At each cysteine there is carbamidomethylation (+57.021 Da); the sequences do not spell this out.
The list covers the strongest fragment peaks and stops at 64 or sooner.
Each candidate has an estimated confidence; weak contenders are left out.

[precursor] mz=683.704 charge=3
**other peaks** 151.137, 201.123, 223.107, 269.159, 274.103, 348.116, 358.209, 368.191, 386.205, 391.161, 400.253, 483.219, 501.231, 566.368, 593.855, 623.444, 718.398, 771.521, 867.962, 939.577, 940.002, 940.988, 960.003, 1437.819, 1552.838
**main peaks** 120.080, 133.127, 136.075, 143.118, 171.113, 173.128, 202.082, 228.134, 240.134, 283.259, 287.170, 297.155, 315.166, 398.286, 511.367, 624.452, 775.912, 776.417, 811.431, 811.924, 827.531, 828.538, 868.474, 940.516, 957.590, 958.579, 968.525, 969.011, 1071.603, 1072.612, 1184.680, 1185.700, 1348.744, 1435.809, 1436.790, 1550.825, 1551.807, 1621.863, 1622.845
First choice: LGGSLADSYLDEGFLLDK[+4.0251]K[+4.0251]
P(correct): 99%
Elemental formula: C92H137[2H]8N21O31 | Theoretical neutral mass: 2048.0918 Da | Explained intensity: 69% | Backbone bonds with an ion: 18 of 18 | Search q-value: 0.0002 | Protein match: T-complex protein 1 subunit beta (CCT2, P78371) | Species: Homo sapiens
Explained peaks: 1072.612 = y9, 1185.700 = y10, 828.538 = y7, 171.113 = b2, 136.075 = immonium Y, 957.590 = y8, 283.259 = y2, 811.431 = y14^2, 968.525 = y18^2, 297.155 = b4-H2O, 624.452 = y5, 776.417 = y13^2 13C, 398.286 = y3, 511.367 = y4, 1550.825 = y13, 287.170 = a4, 1348.744 = y11, 1435.809 = y12, 315.166 = b4, 775.912 = y13^2, 120.080 = immonium F, 143.118 = a2, 202.082 = GGS internal, 1621.863 = y14, 133.127 = y1-H2O, 173.128 = SL-CO internal, 228.134 = b3, 718.398 = y12^2, 940.988 = b18-H2O^2, 940.002 = y17^2, 960.003 = y18-NH3^2, 867.962 = y15^2, 939.577 = y8-H2O, 201.123 = SL internal, 771.521 = y6, 151.137 = y1, 274.103 = ADS internal

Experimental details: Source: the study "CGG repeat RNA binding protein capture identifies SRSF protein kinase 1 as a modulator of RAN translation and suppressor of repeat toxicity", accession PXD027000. Derived from Homo sapiens. Sample conditions: strain: HEK293T; material: cells; extract: FLAG pull-down of PP7-tagged RNA. The protease here was trypsin. Acquisition details: instrument Orbitrap Fusion, fragmentation HCD.